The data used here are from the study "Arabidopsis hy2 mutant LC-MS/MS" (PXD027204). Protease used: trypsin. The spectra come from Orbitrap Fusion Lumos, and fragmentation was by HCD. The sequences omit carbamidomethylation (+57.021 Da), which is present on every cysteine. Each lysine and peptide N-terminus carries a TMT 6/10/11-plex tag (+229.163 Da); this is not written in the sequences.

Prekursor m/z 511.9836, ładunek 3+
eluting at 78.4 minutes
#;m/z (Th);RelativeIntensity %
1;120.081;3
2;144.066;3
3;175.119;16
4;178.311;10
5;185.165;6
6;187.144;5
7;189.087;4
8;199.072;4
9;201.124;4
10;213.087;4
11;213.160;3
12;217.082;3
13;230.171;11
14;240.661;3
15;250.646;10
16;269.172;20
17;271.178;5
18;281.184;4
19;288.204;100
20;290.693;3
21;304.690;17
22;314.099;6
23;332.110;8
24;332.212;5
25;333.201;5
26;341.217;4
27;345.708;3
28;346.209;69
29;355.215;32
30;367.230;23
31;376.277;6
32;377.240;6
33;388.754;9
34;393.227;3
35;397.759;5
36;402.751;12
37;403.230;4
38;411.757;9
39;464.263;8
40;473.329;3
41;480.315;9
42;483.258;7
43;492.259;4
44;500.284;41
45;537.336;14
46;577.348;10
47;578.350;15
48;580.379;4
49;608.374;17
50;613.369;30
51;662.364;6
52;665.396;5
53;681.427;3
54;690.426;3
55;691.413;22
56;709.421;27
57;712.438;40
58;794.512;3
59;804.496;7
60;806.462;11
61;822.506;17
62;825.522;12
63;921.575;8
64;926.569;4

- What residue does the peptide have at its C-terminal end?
  Residue: arginine (R).

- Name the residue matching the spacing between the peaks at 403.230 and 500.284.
  The gap amounts to 97.054; the matching residue is proline (P) at residue mass 97.053.

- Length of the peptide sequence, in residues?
  12 residues.

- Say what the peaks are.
  175.119 is y1, 288.204 is y2, 403.230 is y3, 500.284 is y4, 250.646 is y4^2+, 613.369 is y5, 712.438 is y6, 825.522 is y7, 926.569 is y8, 367.230 is b1, 480.315 is b2, 240.661 is b2^2+, 537.336 is b3, 269.172 is b3^2+, 608.374 is b4, 304.690 is b4^2+, 709.421 is b5, 355.215 is b5^2+, 822.506 is b6, 411.757 is b6^2+, 921.575 is b7, 271.178 is y2-NH3, 483.258 is y4-NH3, 691.413 is b5-H2O, 346.209 is b5-H2O^2+, 804.496 is b6-H2O, 402.751 is b6-H2O^2+, 580.379 is a4, 681.427 is a5, 794.512 is a6, 185.165 is internal LV-CO, 213.087 is internal PD, 213.160 is internal LV, 230.171 is tag ion

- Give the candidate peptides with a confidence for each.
  HLGATLVLPDIR (very strong)

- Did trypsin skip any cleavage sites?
  Count: 0.

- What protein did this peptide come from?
  Protein MANNAN SYNTHESIS-RELATED 1 (MSR1, Q9LU40), residues 118 to 129 (other genes whose proteins hold it: 5).

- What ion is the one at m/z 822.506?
  The signal at m/z 822.506 corresponds to b6, namely the first 6 residues (HLGATL), charge 1+.